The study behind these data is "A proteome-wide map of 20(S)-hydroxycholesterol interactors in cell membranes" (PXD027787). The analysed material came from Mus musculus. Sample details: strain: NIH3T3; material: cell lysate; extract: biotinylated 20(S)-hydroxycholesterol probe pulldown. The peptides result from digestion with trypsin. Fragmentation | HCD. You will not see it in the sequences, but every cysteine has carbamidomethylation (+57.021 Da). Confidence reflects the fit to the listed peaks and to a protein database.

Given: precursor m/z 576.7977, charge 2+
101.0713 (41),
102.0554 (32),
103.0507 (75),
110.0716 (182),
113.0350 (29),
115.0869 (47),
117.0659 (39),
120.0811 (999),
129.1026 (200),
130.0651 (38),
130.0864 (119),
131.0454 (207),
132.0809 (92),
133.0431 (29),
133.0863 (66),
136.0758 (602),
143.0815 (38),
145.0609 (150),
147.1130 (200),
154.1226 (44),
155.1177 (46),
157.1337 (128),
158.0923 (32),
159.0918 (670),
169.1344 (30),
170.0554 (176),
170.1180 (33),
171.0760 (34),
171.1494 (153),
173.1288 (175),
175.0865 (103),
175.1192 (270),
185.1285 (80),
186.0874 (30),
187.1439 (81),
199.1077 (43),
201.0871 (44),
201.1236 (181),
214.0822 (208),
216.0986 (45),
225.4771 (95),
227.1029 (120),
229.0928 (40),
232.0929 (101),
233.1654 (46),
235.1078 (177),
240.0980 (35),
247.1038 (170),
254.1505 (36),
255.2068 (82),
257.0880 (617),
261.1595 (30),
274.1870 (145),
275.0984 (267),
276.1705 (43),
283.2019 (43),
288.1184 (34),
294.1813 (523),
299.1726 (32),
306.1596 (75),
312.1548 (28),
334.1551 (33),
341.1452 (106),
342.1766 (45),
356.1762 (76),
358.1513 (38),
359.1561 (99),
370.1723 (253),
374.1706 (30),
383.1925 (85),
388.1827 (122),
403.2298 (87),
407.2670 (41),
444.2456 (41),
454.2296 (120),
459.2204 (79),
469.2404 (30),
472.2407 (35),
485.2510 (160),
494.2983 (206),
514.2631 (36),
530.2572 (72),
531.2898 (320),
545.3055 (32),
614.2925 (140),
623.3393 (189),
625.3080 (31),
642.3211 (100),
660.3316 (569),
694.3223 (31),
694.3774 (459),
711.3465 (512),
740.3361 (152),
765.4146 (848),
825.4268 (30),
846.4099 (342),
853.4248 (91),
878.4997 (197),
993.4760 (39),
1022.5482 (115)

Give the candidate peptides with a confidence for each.
(carb)-SGSLAAESIFK
Match confidence: 90%

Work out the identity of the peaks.
120.0811: immonium F, 765.4146: y7, 257.0880: b3-H2O, 294.1813: y2, 694.3774: y6, 275.0984: b3, 370.1723: b4-H2O, 131.0454: b1, 494.2983: y4, 147.1130: y1, 129.1026: y1-H2O, 878.4997: y8, 623.3393: y5, 201.1236: internal SL, 170.0554: b2-H2O, 173.1288: internal SL-CO, 247.1038: a3, 145.0609: internal GS, 157.1337: internal LA-CO, 388.1827: b4, 130.0864: y1-NH3, 1022.5482: y10, 359.1561: internal AAES, 185.1285: internal LA, 459.2204: b5, 103.0507: a1, 530.2572: b6, 115.0869: internal AA-CO, 233.1654: internal IF-CO, 201.0871: internal AE, 276.1705: y2-H2O, 407.2670: y3, 117.0659: internal GS-CO, 143.0815: internal AA, 288.1184: internal AES, 102.0554: immonium E, 261.1595: internal IF

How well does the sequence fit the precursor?
The mass error is -1.2 ppm, as the calculated m/z is 576.7984.

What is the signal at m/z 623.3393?
m/z 623.3393 represents y5, namely the last 5 residues (ESIFK), charge 1+.